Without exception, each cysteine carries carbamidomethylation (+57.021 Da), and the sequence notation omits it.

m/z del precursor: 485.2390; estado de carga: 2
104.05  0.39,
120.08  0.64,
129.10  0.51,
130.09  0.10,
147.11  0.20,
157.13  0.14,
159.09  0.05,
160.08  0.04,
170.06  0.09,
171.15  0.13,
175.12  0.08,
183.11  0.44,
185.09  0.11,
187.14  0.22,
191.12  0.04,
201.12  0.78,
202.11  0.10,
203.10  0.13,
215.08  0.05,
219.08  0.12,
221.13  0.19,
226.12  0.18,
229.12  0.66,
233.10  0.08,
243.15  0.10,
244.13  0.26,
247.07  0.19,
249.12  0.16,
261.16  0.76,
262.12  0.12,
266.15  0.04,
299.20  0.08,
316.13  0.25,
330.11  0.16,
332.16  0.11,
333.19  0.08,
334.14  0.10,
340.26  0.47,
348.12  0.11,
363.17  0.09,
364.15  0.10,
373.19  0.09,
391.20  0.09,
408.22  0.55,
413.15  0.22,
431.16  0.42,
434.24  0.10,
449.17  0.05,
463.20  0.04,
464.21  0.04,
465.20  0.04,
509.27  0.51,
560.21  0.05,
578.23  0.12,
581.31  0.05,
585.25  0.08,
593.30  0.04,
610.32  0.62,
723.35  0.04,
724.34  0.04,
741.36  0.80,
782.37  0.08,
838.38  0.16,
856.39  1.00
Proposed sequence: IDMTTFNK 99%
Error: -0.3 ppm; Intensity explained: 74%; Cleavages seen: 7 of 7; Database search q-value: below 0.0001; Protein match: Protein delta homolog 1 (Dlk1, Q09163); Organism: Mus musculus; Neutral mass: 968.463 Da
Peaks accounted for:
immonium M	104.05
immonium F	120.08
y1-18	129.10
y1-17	130.09
y1	147.11
int(TT-18)	185.09
a2	201.12
int(TT)	203.10
int(MT-18)	215.08
int(DM-28)	219.08
int(TF-28)	221.13
b2	229.12
int(MT)	233.10
y2-18	243.15
y2-17	244.13
int(DM)	247.07
int(TF)	249.12
y2	261.16
int(FN)	262.12
int(MTT-18)	316.13
int(DMT-18)	330.11
a3	332.16
int(MTT)	334.14
int(DMT)	348.12
int(TFN)	363.17
y3-17	391.20
y3	408.22
int(DMTT)	449.17
int(TTFN)	464.21
y4	509.27
y5-17	593.30
y5	610.32
y6-18	723.35
y6	741.36
y7-18	838.38
y7	856.39

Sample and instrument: Species sampled: Mus musculus. Sample details: strain: NIH3T3; material: cell lysate; extract: biotinylated 20(S)-hydroxycholesterol probe pulldown. The proteins underwent trypsin digestion. These are HCD spectra.